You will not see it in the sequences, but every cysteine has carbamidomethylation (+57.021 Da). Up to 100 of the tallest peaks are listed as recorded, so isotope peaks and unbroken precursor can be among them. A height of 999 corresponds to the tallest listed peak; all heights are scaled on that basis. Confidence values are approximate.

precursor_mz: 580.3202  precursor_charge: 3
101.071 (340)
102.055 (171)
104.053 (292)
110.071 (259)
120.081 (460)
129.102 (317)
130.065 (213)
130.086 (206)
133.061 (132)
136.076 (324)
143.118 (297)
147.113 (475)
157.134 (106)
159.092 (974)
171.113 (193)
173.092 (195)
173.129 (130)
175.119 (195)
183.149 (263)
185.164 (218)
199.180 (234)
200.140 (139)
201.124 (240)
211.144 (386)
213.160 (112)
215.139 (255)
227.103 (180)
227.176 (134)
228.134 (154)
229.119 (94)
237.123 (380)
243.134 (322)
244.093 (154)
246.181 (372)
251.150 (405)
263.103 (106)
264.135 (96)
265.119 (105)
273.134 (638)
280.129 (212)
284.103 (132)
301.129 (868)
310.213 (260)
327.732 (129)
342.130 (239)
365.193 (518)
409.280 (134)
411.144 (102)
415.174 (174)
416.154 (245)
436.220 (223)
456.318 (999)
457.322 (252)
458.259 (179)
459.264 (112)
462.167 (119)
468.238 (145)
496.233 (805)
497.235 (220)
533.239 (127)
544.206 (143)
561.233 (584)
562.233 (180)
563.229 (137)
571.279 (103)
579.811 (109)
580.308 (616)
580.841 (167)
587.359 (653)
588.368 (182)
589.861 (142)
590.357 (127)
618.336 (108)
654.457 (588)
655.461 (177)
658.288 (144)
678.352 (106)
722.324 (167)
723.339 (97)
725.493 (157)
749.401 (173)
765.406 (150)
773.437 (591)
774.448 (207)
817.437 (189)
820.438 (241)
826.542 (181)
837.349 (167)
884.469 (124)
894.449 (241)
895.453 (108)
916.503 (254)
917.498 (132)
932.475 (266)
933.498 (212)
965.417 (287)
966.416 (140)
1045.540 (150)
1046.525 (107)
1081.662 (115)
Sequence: AEM[Oxidation]NVPPSATAPLVVVK
Confidence in the match: high
Cleavages seen: 9 of 16
Residues whose order the peaks leave open: A1-N4, P7-A9, P12-V14
Ions assigned:
102.055  Imm-E
104.053  Imm-M
129.102  y1-18
130.086  y1-17
147.113  y1
173.092  a2
173.129  y3^2+
246.181  y2
327.732  y6^2+
462.167  b4
497.235  b5-64
533.239  a5
544.206  b5-17
561.233  b5
562.233  b5 isotope
589.861  y12^2+
590.357  y12^2+ isotope
654.457  y6
655.461  y6 isotope
658.288  b6
725.493  y7
826.542  y8
1081.662  y11
Likely co-fragmented peptide: LHNMPEDQWMPIVK (3+), giving b2 251.150, b3 365.193, y4 456.318, b4 496.233, y5 587.359, y6 773.437, b8 965.417

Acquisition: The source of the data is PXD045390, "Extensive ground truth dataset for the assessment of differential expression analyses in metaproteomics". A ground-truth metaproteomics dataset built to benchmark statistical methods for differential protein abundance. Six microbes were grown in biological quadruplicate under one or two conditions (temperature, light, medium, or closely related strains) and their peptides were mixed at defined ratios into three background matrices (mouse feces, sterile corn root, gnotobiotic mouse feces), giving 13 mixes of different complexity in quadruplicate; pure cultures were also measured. The digesting enzyme was trypsin. Acquisition details: instrument Orbitrap Exploris 480, fragmentation HCD.